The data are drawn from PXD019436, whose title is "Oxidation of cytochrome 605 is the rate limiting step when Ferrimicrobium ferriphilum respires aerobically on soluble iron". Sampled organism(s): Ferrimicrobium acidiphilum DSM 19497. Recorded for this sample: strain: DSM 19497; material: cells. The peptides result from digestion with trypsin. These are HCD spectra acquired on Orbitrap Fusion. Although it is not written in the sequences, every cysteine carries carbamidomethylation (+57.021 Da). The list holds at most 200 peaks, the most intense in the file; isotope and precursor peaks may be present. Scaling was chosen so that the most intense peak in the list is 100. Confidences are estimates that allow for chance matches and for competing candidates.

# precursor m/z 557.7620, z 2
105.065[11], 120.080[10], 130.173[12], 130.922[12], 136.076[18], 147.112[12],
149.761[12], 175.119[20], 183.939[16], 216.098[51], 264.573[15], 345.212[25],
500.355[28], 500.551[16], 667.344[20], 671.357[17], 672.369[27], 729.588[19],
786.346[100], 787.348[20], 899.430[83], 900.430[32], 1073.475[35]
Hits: {"SQLGYFEDR": "fairly high, 90%"}
Mass error: +0.3 ppm
Protein match: UvrABC system protein B (uvrB2, A0A0D8FUI3)
Position in protein: 267-275
Organism: Ferrimicrobium acidiphilum
Residues the ladder does not order: S1-Q2, G4-D8
Fragment annotation:
Imm-F 120.080
Imm-Y 136.076
y1 175.119
b2 216.098
y6 786.346
y6+i 787.348
y7 899.430
y7+i 900.430